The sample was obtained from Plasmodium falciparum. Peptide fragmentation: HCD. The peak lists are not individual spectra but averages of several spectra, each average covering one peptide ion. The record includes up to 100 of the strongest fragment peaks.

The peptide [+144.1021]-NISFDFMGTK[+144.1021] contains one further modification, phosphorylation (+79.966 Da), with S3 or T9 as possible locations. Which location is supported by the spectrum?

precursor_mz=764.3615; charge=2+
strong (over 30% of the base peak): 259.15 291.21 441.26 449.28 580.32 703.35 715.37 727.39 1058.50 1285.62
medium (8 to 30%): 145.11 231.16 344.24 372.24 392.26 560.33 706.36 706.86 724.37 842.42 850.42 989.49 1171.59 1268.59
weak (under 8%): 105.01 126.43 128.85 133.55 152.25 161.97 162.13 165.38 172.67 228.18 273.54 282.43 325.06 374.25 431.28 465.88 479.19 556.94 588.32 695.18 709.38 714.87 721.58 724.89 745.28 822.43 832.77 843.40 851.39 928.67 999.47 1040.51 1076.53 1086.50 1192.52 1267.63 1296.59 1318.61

Modified at S3: [+144.1021]-NIS[+79.9663]FDFMGTK[+144.1021]. When tested against y3 at 449.28, y4 at 580.32 and y5 at 727.39, the placement at S3 holds and the placement at T9 does not.

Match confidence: confident, 99%
Peak labels: [(145.11, "cleaved tag"), (231.16, "a1"), (259.15, "b1"), (291.21, "y1"), (344.24, "a2"), (372.24, "b2"), (374.25, "y2-H2O"), (392.26, "y2"), (441.26, "b3-H3PO4"), (449.28, "y3"), (580.32, "y4"), (588.32, "b4-H3PO4"), (703.35, "b5-H3PO4"), (709.38, "y5-H2O"), (715.37, "precursor-H3PO4++"), (727.39, "y5"), (842.42, "y6"), (850.42, "b6-H3PO4"), (989.49, "y7"), (1058.50, "y8-H3PO4"), (1171.59, "y9-H3PO4")]